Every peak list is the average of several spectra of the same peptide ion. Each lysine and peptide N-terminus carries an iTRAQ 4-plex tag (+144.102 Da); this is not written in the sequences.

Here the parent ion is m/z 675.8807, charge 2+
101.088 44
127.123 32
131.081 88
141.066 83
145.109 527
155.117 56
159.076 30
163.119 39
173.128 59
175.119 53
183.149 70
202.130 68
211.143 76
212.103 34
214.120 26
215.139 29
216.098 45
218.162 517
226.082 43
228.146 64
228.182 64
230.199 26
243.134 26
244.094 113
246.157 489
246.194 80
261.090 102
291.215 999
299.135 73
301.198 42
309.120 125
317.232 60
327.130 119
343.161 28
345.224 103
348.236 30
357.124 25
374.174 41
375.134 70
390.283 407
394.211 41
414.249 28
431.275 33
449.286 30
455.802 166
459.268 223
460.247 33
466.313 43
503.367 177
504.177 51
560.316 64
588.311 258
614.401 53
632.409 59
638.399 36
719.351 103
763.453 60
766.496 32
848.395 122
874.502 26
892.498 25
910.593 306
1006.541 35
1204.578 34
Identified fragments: y1 at 291.215 | y2 at 390.283 | y3 at 503.367 | y4 at 632.409 | y5 at 763.453 | y6 at 892.498 | y7 at 1006.541 | b1 at 246.157 | b2 at 345.224 | b3 at 459.268 | b4 at 588.311 | b5 at 719.351 | b6 at 848.395 | y4-H2O at 614.401 | a1 at 218.162 | a2 at 317.232 | a3 at 431.275 | a4 at 560.316 | internal VN at 214.120 | internal EL-CO at 215.139 | internal NE-CO at 216.098 | internal NE-H2O at 226.082 | internal EL at 243.134 | internal NE at 244.094 | internal EM at 261.090 | internal VNE at 343.161 | internal NEM-H2O at 357.124 | internal MEL at 374.174 | internal NEM at 375.134 | internal NEME at 504.177 | whole tag at 145.109
Candidate: TVNEMELVK (confidence 99%)
Modifications: only the fixed ones; Molecular formula: C53[13C]6H103N13[15N]2O18S; Theoretical neutral mass: 1349.7468 Da; Share of listed intensity explained: 70%; Bonds covered: 8 of 8; Protein: Probable inactive linolenate hydroperoxide lyase (CYP74B2, B3LF83)

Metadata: The sample originates from Arabidopsis thaliana. Fragmentation method: HCD.